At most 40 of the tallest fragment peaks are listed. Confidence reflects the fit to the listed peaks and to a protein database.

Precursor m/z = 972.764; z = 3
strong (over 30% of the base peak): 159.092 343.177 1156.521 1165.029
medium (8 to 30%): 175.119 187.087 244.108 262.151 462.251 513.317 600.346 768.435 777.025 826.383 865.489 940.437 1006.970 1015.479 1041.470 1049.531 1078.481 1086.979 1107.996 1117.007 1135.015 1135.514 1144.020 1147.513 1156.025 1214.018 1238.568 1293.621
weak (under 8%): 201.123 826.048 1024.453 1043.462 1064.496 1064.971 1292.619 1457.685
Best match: VGWFPSDC[Carbamidomethyl]LEEVANRS[Phospho]QEGRQESR
How sure: possible, 50%
Competing matches: VGWFPSDC[Carbamidomethyl]LEEVANRSQEGRQES[Phospho]R - unlikely, 5%; anything else - possible, 45%
Localization is not certain.
Annotation (first sequence):
- imm. W, 159.092
- y1+, 175.119
- y2+, 262.151
- b3+, 343.177
- y17-H3PO4++, 1015.479
- y20-H3PO4++, 1165.029
- y20++, 1214.018
- y21-H3PO4++, 1238.568

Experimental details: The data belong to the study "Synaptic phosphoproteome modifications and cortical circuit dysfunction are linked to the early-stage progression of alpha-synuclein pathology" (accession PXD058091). Sample organism: Mus musculus. Proteolytic enzyme: trypsin. The peptide ions were fragmented by HCD; the mass spectrometer was Orbitrap Fusion Lumos.